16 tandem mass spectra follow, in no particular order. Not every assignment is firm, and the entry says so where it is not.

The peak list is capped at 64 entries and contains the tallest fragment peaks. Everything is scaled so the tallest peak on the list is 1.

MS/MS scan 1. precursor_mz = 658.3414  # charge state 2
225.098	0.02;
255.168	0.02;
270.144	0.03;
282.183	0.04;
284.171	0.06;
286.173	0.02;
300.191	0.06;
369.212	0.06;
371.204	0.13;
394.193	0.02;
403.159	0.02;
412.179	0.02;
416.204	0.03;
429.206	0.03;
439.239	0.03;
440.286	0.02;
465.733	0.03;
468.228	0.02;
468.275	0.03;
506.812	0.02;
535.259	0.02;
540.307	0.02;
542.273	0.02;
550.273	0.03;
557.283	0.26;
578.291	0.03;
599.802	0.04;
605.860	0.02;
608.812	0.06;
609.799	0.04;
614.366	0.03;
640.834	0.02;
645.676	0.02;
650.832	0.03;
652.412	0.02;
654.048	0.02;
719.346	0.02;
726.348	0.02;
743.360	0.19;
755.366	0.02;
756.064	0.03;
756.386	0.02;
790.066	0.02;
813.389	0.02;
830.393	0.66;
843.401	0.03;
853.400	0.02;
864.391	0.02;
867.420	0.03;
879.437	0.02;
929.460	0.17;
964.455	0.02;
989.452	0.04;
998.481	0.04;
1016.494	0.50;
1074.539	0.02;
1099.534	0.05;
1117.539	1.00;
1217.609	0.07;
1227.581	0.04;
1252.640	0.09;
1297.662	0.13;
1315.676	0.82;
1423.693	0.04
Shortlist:
1. VVTSVSWWSHK	99%
Monoisotopic mass: 1314.6721 Da
Peptide ends: one end was not made by the enzyme
Residues the ladder does not order: H10-K11
Peak identities: y2 (284.171) | y3 (371.204) | y4 (557.283) | y5 (743.360) | y6 (830.393) | y7 (929.460) | y8 (1016.494) | y9 (1117.539) | y10(2+) (608.812) | b3 (300.191) | y8-H2O (998.481) | y9-H2O (1099.534) | y9-H2O(2+) (550.273) | y10-H2O(2+) (599.802) | b3-H2O (282.183) | b4-H2O (369.212) | precursor (1315.676) | internal SH (225.098)

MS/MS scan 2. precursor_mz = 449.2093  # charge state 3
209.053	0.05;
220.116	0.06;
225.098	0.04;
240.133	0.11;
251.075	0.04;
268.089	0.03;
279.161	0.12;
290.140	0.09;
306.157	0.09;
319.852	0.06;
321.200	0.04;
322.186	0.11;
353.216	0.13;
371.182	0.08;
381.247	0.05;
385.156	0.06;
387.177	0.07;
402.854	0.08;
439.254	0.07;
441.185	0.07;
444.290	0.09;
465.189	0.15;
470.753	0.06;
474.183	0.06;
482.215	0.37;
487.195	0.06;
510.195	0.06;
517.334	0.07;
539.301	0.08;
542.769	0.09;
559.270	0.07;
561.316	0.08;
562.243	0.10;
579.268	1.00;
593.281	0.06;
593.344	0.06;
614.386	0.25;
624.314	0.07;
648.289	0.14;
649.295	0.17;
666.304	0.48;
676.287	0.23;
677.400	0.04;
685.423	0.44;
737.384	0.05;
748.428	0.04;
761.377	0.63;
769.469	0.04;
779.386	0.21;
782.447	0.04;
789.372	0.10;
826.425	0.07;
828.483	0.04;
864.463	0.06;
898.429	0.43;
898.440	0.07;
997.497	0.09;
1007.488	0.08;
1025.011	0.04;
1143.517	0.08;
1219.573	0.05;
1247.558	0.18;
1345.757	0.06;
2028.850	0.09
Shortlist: no peptide assigned

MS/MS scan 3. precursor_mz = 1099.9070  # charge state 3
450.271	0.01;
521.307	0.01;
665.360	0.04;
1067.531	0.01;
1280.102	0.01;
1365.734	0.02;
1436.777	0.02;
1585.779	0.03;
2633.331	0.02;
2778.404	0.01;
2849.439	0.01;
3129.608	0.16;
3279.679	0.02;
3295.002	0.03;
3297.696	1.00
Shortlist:
1. PAPLAAGSPVYLDLAYLPGGGAGHLDQNFFLR	60%
2. other	40%
Peak identities: y15 (1585.779) | y24 (2633.331) | y30 (3129.608) | b5 (450.271) | b6 (521.307) | b8 (665.360) | b14 (1365.734) | b15 (1436.777) | precursor (3297.696)

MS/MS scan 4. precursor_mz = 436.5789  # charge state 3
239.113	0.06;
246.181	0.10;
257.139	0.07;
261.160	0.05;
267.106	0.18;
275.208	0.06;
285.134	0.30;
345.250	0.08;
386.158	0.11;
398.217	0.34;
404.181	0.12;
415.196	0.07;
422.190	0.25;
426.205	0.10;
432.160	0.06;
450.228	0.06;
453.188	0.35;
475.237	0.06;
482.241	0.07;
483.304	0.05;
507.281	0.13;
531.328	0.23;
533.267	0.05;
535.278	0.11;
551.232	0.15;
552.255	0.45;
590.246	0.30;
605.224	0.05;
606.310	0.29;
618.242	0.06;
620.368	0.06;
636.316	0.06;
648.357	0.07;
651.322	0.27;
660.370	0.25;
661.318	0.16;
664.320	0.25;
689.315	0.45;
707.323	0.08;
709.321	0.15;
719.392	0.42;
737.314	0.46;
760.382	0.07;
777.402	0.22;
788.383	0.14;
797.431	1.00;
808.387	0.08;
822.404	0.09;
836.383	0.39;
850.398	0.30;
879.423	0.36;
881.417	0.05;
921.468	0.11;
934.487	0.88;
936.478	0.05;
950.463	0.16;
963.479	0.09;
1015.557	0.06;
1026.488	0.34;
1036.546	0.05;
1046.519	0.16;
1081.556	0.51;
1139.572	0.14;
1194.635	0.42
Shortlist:
1. LLFHHEWVVK	99%
Monoisotopic mass: 1306.7186 Da
Peptide ends: one end was not made by the enzyme
Residues the ladder does not order: V9-K10
Peak identities: y2 (246.181) | y3 (345.250) | y4 (531.328) | y5 (660.370) | y6 (797.431) | y7 (934.487) | y8 (1081.556) | y9 (1194.635) | b5 (648.357) | b6 (777.402) | b7 (963.479) | b7(2+) (482.241) | a5 (620.368) | internal LFH (398.217) | internal EWV (415.196) | internal FHH (422.190) | internal HEW (453.188) | internal LFHH (535.278) | internal FHHE (551.232) | internal HEWV (552.255) | internal HHEW (590.246)

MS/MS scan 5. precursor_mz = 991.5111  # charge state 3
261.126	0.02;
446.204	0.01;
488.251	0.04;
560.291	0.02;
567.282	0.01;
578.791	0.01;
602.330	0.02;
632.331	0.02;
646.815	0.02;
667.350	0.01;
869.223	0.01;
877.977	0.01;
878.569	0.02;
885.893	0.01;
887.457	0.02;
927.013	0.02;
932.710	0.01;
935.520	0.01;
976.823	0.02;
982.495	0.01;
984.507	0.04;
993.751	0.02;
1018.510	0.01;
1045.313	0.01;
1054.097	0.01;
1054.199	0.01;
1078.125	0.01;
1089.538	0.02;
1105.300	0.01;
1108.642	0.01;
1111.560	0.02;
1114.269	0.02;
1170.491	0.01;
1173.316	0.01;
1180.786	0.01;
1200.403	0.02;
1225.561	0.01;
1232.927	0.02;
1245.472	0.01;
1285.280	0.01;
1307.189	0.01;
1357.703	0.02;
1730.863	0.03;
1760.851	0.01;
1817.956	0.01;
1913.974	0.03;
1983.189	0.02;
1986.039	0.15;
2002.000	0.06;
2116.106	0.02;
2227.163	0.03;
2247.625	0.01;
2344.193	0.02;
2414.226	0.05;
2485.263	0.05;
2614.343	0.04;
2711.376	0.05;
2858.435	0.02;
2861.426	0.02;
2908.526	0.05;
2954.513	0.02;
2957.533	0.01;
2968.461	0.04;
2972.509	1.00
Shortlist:
1. LM[Oxidation]VQAADLLSAIHTSLHHGIQAQN[Deamidated]GTTK	80%
2. other	20%
Peak identities: y10 (1018.510) | y12(2+) (646.815) | y16 (1730.863) | y19 (2002.000) | y23 (2414.226) | y24 (2485.263) | b2 (261.126) | b4 (488.251) | b17 (1817.956) | precursor (2972.509)

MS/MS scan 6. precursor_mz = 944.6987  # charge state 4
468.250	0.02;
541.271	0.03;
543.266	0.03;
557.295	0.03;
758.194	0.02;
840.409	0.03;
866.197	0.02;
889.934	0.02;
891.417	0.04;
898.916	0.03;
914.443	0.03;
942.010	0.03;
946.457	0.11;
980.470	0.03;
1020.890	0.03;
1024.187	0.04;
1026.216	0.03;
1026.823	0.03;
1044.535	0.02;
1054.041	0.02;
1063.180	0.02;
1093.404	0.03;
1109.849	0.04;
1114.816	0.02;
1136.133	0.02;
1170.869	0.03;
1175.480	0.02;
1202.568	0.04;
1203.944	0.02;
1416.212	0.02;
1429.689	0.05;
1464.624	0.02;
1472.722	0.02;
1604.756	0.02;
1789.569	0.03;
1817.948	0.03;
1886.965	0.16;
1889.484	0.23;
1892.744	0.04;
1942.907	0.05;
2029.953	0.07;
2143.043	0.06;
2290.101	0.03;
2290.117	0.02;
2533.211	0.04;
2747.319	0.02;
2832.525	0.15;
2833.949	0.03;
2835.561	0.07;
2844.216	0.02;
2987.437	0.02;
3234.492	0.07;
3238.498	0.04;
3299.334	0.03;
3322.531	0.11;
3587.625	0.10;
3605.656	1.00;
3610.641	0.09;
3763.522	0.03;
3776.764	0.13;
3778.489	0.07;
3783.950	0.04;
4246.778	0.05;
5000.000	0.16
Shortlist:
1. GLPWSC[Carbamidomethyl]SIEDVQNFLSDC[Carbamidomethyl]T[Dehydrated]IHDGVAGVHFIYTR	15%
2. GLPWSC[Carbamidomethyl]SIEDVQNFLSDC[Carbamidomethyl]TIHD[Dehydrated]GVAGVHFIYTR	15%
3. GLPWSC[Carbamidomethyl]SIEDVQNFLSDC[Carbamidomethyl]TIHDGVAGVHFIYT[Dehydrated]R	5%
4. other	65%
Peak identities, assuming the first: y7(2+) (468.250) | y16(2+) (914.443) | y17 (1942.907) | y18 (2029.953) | y19 (2143.043) | y20 (2290.101) | y21(2+) (1202.568) | y29 (3322.531) | y31 (3605.656) | b5 (541.271) | y25-NH3(2+) (1429.689) | y31-H2O (3587.625)

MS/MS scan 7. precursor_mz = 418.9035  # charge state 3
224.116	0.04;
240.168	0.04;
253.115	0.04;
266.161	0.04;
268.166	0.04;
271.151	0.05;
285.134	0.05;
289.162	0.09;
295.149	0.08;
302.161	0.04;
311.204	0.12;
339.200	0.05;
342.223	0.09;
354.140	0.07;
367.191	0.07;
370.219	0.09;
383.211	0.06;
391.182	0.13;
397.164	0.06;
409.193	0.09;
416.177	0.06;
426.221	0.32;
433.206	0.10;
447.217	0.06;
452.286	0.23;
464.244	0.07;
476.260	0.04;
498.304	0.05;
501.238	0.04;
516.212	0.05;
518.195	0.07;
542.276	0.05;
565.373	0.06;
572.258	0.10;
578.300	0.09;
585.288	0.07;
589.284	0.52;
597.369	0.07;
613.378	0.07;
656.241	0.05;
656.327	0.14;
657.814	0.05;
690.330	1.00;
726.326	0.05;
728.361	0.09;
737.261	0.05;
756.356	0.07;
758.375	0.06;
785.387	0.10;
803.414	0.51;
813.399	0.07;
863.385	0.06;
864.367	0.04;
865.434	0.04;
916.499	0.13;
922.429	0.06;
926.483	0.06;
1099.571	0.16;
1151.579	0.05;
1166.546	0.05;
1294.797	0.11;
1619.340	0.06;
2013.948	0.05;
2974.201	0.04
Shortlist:
1. ALT[Dehydrated]AIITYHNR	85%
2. other	15%
Monoisotopic mass: 1253.6881 Da
Residues the ladder does not order: A1-T3, N10-R11
Peak identities: y2 (289.162) | y3 (426.221) | y4 (589.284) | y4(2+) (295.149) | y5 (690.330) | y6 (803.414) | y7 (916.499) | b3 (268.166) | b4 (339.200) | b5 (452.286) | b6 (565.373) | y2-H2O (271.151) | y3-NH3 (409.193) | y4-NH3 (572.258) | a3 (240.168)

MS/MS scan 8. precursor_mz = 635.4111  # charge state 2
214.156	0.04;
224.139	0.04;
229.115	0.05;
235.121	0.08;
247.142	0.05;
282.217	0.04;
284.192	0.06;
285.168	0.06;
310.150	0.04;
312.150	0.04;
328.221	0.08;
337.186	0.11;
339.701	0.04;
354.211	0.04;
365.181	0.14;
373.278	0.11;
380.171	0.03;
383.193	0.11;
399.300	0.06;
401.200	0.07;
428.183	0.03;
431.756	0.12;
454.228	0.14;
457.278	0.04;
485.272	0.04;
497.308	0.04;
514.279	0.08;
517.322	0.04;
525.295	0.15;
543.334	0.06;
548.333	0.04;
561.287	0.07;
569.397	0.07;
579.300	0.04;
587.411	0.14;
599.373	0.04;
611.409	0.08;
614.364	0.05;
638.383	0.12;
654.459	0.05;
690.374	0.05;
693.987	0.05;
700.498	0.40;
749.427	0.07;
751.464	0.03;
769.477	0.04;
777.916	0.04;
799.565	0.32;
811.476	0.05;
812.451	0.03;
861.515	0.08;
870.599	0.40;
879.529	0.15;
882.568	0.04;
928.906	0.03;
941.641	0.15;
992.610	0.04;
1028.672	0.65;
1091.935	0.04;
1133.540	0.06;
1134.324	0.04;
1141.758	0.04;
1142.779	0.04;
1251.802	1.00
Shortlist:
1. QLSAAVLTLLIK	99%
Monoisotopic mass: 1268.8068 Da
Peptide ends: one end was not made by the enzyme
Residues the ladder does not order: T8-L9, L10-K12
Peak identities: y3 (373.278) | y5 (587.411) | y6 (700.498) | y7 (799.565) | y8 (870.599) | y9 (941.641) | y10 (1028.672) | y11 (1141.758) | y5-H2O (569.397) | b2-H2O (224.139) | b3-NH3 (312.150) | b4-NH3 (383.193) | b5-NH3 (454.228) | b9-H2O (879.529) | b10-H2O (992.610) | a2 (214.156) | internal LTL (328.221)

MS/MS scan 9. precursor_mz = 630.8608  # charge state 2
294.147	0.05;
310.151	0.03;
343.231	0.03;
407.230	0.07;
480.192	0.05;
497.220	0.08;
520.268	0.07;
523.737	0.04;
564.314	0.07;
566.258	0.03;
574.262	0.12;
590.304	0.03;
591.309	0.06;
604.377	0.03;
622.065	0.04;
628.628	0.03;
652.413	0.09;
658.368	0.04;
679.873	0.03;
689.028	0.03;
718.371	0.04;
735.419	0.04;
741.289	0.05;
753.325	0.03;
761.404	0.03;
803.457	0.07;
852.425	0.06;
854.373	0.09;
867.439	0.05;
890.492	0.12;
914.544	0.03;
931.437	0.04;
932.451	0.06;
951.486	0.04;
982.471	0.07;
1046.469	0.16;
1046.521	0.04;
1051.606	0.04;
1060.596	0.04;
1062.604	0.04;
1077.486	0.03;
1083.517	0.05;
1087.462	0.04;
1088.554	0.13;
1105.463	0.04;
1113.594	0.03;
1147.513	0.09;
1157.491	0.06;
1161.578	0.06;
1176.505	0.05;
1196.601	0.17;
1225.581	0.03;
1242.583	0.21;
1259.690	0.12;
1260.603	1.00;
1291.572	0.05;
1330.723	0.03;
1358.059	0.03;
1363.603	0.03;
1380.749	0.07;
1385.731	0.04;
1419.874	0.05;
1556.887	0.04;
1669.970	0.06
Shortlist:
1. SLGLSLVASGGTAK	75%
2. other	25%
Peak identities: y6 (520.268) | y7 (591.309) | y9 (803.457) | y10 (890.492) | y12 (1060.596)

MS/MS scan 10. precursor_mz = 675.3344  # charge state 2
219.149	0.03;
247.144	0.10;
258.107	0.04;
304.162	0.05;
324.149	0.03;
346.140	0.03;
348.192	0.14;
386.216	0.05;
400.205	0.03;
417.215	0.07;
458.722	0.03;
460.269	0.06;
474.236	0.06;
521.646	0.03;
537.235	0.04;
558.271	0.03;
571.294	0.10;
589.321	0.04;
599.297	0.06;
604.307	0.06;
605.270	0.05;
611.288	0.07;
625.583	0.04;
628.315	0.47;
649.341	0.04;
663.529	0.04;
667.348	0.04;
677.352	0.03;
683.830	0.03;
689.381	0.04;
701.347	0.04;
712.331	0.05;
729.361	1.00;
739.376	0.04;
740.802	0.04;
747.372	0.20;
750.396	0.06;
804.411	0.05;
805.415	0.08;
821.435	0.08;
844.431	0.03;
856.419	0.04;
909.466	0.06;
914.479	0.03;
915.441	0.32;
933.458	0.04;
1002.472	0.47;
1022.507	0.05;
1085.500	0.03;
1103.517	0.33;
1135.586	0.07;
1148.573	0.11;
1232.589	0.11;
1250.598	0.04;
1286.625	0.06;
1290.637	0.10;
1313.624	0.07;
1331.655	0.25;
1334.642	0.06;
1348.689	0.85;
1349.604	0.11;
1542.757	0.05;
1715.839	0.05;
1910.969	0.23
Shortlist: unidentified

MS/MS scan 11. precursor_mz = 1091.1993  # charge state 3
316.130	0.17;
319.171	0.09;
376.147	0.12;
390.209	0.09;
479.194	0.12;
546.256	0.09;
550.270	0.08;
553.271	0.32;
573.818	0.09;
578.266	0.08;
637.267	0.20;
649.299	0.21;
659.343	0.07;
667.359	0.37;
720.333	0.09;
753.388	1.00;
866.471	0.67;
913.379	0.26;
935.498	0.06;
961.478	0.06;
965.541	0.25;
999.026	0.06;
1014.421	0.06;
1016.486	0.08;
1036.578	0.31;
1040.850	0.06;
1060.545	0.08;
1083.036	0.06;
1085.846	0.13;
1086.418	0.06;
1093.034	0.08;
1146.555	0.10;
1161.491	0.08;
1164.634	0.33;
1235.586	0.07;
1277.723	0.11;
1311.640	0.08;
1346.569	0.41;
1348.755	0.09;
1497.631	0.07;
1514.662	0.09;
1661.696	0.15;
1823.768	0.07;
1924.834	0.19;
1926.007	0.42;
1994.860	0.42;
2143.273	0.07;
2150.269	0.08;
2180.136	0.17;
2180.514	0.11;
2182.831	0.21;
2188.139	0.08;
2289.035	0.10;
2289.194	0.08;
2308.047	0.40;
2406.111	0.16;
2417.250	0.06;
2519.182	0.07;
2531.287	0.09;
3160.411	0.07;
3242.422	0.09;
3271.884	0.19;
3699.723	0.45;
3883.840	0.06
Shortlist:
1. MTQIM[Dioxidation]FEAFNTPAM[Oxidation]YVAIQAVLSLYASGR	70%
2. M[Dioxidation]TQIMFEAFNTPAM[Oxidation]YVAIQAVLSLYASGR	15%
Peak identities, assuming the first: y3 (319.171) | y4 (390.209) | y5 (553.271) | y7 (753.388) | y8 (866.471) | y9 (965.541) | y10 (1036.578) | y11 (1164.634) | y12 (1277.723) | y13 (1348.755) | y18 (1926.007) | b5 (637.267) | b7 (913.379) | b11 (1346.569) | b13 (1514.662) | b14 (1661.696) | b17 (1994.860) | b21 (2406.111) | b22 (2519.182) | y11-H2O(2+) (573.818) | b13-NH3 (1497.631) | b20-H2O (2289.035) | internal PAM[Oxidation] (316.130) | internal PAM[Oxidation]Y (479.194) | internal PAM[Oxidation]YV (578.266) | internal PAM[Oxidation]YVA (649.299)

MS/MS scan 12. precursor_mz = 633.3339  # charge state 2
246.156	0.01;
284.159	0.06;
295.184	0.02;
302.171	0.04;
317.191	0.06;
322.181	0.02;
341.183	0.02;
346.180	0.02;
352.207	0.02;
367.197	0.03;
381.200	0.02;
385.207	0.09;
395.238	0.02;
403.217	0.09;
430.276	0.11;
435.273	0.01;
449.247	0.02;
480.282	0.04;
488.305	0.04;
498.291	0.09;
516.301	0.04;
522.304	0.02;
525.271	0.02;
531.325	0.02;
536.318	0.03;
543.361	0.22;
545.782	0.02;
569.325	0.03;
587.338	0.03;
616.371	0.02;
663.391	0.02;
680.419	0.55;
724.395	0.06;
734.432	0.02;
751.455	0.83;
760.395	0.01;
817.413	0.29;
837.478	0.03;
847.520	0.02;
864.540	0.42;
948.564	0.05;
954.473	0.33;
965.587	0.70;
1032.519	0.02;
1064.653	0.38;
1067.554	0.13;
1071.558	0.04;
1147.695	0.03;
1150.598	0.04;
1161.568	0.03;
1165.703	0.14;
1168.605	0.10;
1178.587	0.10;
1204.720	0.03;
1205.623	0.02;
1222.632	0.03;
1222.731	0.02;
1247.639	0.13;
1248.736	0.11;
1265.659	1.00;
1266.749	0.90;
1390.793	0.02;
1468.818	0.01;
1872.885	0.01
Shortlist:
1. PTIHGNDEVKR	90%
Monoisotopic mass: 1264.6524 Da
Peptide ends: one end was not made by the enzyme
Residues the ladder does not order: N6-D7, E8-R11
Peak identities: y4 (531.325) | y6 (760.395) | y7 (817.413) | y8 (954.473) | y9 (1067.554) | y10 (1168.605) | b4 (449.247) | y9-H2O(2+) (525.271) | y10-H2O (1150.598) | precursor (1265.659)

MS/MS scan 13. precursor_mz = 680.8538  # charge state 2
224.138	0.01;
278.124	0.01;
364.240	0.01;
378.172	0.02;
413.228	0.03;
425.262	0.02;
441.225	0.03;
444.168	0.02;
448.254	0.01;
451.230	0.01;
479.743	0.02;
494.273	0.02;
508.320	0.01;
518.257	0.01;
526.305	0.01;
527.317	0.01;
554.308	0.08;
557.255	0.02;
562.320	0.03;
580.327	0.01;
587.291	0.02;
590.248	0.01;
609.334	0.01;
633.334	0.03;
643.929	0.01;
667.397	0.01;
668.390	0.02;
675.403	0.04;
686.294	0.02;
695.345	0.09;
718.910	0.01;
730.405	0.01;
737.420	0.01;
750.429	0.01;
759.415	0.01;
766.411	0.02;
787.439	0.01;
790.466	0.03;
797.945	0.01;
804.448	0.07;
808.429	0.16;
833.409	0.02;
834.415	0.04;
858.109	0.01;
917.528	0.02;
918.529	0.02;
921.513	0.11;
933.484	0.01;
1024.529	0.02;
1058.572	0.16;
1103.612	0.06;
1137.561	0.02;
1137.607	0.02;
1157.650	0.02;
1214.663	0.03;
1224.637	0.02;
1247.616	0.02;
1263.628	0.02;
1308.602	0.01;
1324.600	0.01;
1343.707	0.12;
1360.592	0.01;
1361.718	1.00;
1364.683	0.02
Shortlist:
1. PC[Carbamidomethyl]WIEIHLHR	90%
Monoisotopic mass: 1359.6870 Da
Peptide ends: one end was not made by the enzyme
Residues the ladder does not order: L8-R10
Peak identities: y3 (425.262) | y4 (562.320) | y5 (675.403) | y6 (804.448) | y7 (917.528) | y8 (1103.612) | y9 (1263.628) | b3 (444.168) | b4 (557.255) | b5 (686.294) | y7 iso1 (918.529)

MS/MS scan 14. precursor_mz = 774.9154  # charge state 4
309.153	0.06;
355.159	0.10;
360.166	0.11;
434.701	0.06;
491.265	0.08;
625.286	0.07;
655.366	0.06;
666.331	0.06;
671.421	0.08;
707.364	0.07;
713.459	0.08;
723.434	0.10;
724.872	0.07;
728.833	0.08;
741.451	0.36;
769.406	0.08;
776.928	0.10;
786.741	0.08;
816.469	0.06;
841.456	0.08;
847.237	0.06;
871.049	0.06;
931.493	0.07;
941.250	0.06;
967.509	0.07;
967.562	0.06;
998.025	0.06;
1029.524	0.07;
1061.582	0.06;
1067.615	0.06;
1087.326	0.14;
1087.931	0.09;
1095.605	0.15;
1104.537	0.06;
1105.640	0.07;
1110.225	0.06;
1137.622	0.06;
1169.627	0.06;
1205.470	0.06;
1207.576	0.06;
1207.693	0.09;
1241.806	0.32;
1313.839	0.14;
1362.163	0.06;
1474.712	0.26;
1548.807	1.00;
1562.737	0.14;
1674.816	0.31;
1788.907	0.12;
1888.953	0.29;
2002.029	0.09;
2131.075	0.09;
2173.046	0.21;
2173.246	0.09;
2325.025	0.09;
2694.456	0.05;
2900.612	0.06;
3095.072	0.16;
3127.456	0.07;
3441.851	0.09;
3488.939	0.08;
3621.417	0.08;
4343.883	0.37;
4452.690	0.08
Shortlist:
1. KGELSIIPQEITLLSPC[Carbamidomethyl]LHM[Oxidation]LPHLHFG	90%
Monoisotopic mass: 3095.6300 Da
Peptide ends: one end was not made by the enzyme
Residues the ladder does not order: K1-I7, P8-Q9, L14-S15, P16-L18, H19-L21, P22-L24, H25-G27
Peak identities: y3 (360.166) | y6 (707.364) | y9 (1104.537) | y12 (1474.712) | y14 (1674.816) | y16 (1888.953) | y17 (2002.029) | y18 (2131.075) | b7 (741.451) | b10 (1095.605) | b12(2+) (655.366) | b7-H2O (723.434) | b17-H2O(2+) (931.493) | a7 (713.459) | internal PQE (355.159)

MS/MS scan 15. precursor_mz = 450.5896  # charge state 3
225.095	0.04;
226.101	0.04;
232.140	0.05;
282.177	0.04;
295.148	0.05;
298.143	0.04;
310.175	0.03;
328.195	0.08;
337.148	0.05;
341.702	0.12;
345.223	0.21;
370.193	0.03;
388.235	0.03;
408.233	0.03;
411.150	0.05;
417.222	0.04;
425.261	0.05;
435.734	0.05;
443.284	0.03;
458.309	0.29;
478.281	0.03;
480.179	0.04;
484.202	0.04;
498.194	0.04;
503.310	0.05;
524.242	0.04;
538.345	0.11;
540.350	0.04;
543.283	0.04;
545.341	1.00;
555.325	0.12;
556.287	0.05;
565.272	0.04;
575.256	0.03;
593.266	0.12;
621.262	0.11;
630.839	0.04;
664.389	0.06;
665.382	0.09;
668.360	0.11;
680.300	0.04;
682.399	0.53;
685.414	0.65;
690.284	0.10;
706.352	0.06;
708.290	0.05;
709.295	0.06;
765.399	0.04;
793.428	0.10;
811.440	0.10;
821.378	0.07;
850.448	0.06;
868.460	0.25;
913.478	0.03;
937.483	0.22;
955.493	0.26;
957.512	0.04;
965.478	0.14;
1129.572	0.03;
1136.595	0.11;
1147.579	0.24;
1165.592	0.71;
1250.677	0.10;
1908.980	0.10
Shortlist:
1. VIS[Dehydrated]LSGEHSIIGR	70%
2. VISLS[Dehydrated]GEHSIIGR	15%
3. other	15%
Peak identities, assuming the first: y2 (232.140) | y3 (345.223) | y4 (458.309) | y5 (545.341) | y6 (682.399) | y6(2+) (341.702) | y7 (811.440) | y8 (868.460) | y9 (955.493) | y12 (1250.677) | b3 (282.177) | b7 (668.360) | y3-NH3 (328.195) | y6-H2O (664.389) | y7-H2O (793.428) | y8-H2O (850.448) | y9-H2O (937.483)

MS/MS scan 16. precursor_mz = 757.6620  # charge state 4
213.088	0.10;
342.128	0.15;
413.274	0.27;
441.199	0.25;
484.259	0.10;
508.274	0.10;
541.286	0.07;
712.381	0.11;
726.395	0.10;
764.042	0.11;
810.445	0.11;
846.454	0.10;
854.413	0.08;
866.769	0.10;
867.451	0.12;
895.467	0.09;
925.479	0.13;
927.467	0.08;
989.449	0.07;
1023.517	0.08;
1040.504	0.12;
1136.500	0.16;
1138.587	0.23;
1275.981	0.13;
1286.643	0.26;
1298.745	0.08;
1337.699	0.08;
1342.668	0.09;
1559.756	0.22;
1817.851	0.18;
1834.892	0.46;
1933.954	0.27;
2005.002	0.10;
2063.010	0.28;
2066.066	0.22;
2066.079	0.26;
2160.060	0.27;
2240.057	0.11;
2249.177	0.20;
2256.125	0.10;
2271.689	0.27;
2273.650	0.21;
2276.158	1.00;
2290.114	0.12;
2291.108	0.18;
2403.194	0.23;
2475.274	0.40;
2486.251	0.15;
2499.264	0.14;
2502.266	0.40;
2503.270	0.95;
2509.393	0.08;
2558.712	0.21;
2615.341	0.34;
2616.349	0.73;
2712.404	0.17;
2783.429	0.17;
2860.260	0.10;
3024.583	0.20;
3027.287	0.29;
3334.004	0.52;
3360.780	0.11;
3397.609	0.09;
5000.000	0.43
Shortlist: unidentified

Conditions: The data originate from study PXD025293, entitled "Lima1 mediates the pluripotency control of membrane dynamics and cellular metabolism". Organism of origin: Mus musculus. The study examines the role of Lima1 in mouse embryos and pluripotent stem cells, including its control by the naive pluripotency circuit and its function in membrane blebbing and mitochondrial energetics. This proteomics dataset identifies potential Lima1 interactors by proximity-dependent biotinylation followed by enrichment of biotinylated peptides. Digestion protease: trypsin. Note that the instrument was timsTOF Pro. Fragments with a clear isotope pattern were recalculated as singly charged ions.